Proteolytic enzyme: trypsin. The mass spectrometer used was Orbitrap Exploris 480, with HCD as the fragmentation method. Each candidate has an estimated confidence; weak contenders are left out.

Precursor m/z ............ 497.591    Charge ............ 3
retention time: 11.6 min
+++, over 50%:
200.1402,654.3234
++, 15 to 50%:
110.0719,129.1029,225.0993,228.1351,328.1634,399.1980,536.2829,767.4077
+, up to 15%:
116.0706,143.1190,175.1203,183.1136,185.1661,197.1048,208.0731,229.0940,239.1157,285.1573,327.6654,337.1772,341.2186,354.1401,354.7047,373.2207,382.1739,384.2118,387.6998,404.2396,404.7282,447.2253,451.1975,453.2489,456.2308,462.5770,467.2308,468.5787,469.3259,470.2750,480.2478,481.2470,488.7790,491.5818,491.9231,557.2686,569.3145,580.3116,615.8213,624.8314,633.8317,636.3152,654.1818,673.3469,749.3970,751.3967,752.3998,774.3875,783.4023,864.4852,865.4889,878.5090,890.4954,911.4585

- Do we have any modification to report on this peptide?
  No.

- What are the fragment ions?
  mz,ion
110.0719,Imm-H
175.1203,y1
197.1048,a2
225.0993,b2
328.1634,y5-H2O²⁺
337.1772,y5²⁺
354.1401,b3
373.2207,y3
387.6998,y6²⁺
447.2253,y7-H2O²⁺
456.2308,y7²⁺
467.2308,b4
468.5787,y11³⁺
491.5818,prec-H2O³⁺
536.2829,y4
569.3145,y9²⁺
580.3116,b5
624.8314,y10-H2O²⁺
633.8317,y10²⁺
673.3469,y5
774.3875,y6
911.4585,y7

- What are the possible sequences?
  SHELLHTHYTPR
Match confidence: 0.99
Not ruled out: -